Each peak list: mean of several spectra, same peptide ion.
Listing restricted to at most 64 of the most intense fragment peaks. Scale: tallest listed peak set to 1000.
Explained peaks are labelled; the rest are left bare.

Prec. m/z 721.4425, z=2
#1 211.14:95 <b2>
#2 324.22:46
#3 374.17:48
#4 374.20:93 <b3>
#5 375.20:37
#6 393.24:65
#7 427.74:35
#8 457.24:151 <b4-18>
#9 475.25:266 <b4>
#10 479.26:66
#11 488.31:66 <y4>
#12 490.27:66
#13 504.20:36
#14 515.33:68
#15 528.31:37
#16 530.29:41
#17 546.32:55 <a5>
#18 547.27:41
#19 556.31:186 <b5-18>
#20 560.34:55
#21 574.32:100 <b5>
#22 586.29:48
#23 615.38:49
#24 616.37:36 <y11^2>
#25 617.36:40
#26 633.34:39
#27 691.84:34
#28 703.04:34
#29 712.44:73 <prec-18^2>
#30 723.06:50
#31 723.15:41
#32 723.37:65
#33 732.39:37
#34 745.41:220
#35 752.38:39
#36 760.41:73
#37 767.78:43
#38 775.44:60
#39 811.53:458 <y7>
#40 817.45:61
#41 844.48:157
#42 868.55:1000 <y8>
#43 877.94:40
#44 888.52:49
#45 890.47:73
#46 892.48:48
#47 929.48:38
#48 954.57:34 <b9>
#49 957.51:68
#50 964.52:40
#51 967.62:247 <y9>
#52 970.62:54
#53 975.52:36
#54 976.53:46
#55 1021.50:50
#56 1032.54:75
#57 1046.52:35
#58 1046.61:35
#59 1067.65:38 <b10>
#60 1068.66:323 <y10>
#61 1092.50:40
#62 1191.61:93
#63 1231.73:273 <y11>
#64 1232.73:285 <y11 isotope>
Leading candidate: PIYTVGPLLLTVR
Probability correct: 0.99
Lower-ranked matches: none
Calculated mass: 1440.8704 Da; Share of listed intensity explained: 60%; Cleavages seen: 7 of 12

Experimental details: Organism(s): Zea mays. Fragmentation used: CID.